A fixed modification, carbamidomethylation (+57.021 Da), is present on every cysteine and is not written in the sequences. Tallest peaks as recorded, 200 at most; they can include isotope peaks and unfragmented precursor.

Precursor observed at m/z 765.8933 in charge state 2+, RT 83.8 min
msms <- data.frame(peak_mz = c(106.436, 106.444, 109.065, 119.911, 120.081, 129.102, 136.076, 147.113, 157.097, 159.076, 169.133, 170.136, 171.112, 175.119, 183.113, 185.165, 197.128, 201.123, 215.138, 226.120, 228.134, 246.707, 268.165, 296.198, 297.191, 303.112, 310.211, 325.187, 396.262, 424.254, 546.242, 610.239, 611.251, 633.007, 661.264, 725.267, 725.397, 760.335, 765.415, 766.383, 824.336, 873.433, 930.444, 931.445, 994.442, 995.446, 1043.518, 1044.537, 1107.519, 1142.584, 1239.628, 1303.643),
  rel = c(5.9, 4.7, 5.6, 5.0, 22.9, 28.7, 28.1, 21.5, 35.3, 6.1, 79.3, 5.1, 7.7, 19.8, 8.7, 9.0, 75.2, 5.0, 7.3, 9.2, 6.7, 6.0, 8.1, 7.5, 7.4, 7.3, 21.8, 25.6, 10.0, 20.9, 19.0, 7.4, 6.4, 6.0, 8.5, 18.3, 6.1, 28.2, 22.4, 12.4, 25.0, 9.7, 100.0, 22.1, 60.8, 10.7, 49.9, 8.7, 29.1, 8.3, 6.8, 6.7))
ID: VGAPVIGLVDCAGM(+15.99)R
P(correct): 0.99
Modified residues: oxidation on M14; Formula: C64H111N19O20S2; Monoisotopic mass: 1529.7694 Da; Cleavages seen: 9 of 14; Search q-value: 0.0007; Measured neutral mass: 1529.772 Da
Ions assigned:
- 129.10: a2
- 157.10: b2
- 175.12: y1
- 226.12: internal GAP
- 228.13: b3
- 268.17: internal APV
- 297.19: a4
- 310.21: internal PVI
- 325.19: b4
- 396.26: a5
- 424.25: b5
- 546.24: y5-CH4SO
- 610.24: y5
- 725.27: y6
- 760.34: y7-CH4SO
- 824.34: y7
- 930.44: y9-CH4SO
- 931.45: y9-CH4SO M+1
- 994.44: y9
- 995.45: y9 M+1
- 1107.52: y10
- 1303.64: y12

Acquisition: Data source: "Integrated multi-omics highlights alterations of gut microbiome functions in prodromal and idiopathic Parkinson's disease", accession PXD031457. Fecal proteins reduced (DTT), alkylated (iodoacetamide), SP3 bead clean-up, trypsin digestion, two peptide elution fractions; nanoLC on Acclaim PepMap C18 coupled via TriVersa NanoMate to Q Exactive HF, full MS 350-1550 m/z at 120,000 resolution, label-free. The digest was prepared with trypsin. The instrument in this experiment was Q Exactive HF.